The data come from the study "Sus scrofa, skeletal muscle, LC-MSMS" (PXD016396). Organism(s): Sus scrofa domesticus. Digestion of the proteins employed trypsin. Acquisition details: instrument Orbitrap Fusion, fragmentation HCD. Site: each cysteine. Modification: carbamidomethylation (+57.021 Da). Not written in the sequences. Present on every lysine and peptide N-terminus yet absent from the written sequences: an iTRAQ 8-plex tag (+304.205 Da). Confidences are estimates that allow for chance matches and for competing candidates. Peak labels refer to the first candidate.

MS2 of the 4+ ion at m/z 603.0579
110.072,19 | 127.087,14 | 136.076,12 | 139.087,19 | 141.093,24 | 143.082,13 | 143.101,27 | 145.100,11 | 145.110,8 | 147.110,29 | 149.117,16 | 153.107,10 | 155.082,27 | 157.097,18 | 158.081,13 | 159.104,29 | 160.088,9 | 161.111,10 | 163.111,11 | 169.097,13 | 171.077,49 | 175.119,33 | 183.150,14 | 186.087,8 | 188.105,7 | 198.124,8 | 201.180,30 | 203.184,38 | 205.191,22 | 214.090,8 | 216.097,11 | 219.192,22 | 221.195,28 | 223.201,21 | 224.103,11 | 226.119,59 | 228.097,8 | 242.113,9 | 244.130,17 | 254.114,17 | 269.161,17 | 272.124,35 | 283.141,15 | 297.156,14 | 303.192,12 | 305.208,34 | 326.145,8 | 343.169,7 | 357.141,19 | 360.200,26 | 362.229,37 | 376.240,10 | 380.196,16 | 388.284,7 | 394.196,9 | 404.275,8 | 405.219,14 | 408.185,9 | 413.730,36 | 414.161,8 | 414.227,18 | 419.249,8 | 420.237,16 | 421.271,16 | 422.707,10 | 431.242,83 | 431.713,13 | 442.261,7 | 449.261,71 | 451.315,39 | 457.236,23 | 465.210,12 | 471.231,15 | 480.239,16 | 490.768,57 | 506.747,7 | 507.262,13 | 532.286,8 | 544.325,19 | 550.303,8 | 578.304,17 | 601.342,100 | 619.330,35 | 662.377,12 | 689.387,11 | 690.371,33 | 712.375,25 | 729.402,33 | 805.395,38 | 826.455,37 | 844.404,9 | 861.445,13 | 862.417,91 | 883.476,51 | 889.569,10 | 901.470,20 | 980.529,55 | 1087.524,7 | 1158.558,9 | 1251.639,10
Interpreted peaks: int GP-CO (127.087); int P[+15.9949]G-CO (143.082); int GP (155.082); int PA (169.097); int P[+15.9949]G (171.077); y1 (175.119); int QG (186.087); int PQ-CO (198.124); int PQ (226.119); int P[+15.9949]GA (242.113); int P[+15.9949]GT-H2O (254.114); int P[+15.9949]GT (272.124); int GPQ (283.141); int PAGA (297.156); y3-NH3 (343.169); int P[+15.9949]GAD (357.141); y3 (360.200); b1 (362.229); int PGPQ (380.196); y8-NH3²⁺ (405.219); y8²⁺ (413.730); int P[+15.9949]GADG (414.161); a2 (421.271); y4 (431.242); b2 (449.261); y10²⁺ (490.768); y11-H2O²⁺ (532.286); y5 (544.325); y6 (601.342); b4 (619.330); a5 (662.377); b5 (690.371); y7-NH3 (712.375); y7 (729.402); b6 (805.395); y8 (826.455); b7-H2O (844.404); b7 (862.417); y9 (883.476); y10 (980.529); b10 (1087.524); b11 (1158.558); y13 (1251.639)
Assignment: GSP[+15.9949]GADGPAGAP[+15.9949]GTPGPQGIAGQR 0.75 or another sequence or form 0.25